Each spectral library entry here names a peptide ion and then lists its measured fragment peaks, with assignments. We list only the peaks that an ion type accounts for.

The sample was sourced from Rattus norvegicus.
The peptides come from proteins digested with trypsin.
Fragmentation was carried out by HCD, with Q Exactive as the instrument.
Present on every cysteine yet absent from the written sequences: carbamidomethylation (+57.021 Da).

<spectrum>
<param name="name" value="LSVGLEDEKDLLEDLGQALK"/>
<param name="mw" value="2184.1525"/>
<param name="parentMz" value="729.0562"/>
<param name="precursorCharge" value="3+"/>
<peak_mz>143.118 147.113 159.113 171.113 173.129 183.113 187.108 199.181 201.123 227.176 240.135 244.130 258.145 260.197 282.181 329.220 331.235 339.203 357.213 516.314 629.398 744.425 843.412 855.446 858.437 858.940 873.466 914.975 943.492 986.552 993.018 1036.543 1086.526 1099.646 1171.623 1199.620 1214.668 1342.751</peak_mz>
<y>207 381 226 156 474 203 127 626 650 374 138 189 134 251 213 125 236 116 230 629 791 911 188 172 144 193 999 102 448 445 158 241 312 193 307 229 335 114</y>
<ion>"int. GL-CO" "y1" "int. SV-CO" "int. GL" "a2" "b2-H2O" "int. SV" "int. LL-CO" "b2" "int. LL" "int. EK-H2O" "int. KD" "int. EK" "y2" "b3-H2O" "a4" "y3" "b4-H2O" "b4" "y5" "y6" "y7" "b8" "y8-H2O" "y15^2" "y15^2 13C" "y8" "y16^2" "y17^2" "y9" "y18^2" "y19^2" "b10" "y10" "a11" "b11" "y11" "y12"</ion>
</spectrum>
Match probability: 99%